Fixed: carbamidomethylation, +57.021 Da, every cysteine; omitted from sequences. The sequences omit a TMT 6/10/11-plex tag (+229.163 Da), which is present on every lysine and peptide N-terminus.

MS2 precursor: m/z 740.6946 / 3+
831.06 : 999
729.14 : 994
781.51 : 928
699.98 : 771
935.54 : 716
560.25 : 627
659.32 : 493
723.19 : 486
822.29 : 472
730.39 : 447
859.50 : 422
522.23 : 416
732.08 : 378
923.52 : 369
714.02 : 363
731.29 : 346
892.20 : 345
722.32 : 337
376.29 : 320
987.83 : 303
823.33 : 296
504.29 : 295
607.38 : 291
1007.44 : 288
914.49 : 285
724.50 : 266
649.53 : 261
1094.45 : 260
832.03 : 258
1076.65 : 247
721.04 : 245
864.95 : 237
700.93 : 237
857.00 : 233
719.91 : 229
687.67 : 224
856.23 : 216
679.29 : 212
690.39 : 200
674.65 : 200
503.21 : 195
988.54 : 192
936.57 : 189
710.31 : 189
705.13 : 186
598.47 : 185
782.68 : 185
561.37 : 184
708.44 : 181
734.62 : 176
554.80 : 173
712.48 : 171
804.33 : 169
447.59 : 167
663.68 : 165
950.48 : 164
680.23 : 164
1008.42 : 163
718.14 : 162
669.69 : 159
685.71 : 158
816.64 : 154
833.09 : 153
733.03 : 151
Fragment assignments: none
Match: no reliable match

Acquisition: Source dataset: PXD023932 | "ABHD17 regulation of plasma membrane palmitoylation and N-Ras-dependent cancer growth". The sample comes from Homo sapiens. The study characterises ABD957, a selective covalent inhibitor of ABHD17 depalmitoylases, and its effects on N-Ras and proteome-wide protein palmitoylation in NRAS-mutant acute myeloid leukemia cells. OCI-AML3 cells were treated with inhibitors (for example ABD957 or Palmostatin M) and metabolically labelled in situ with the alkyne fatty acid probe 17-ODYA. Labelled proteins were then enriched and quantified by LC-MS. The sample: strain: OCI-AML3; material: cells. Peptides were generated by digestion with trypsin. The spectra were recorded with CID fragmentation. Low-resolution MS/MS; allow 0.5 m/z on fragment masses.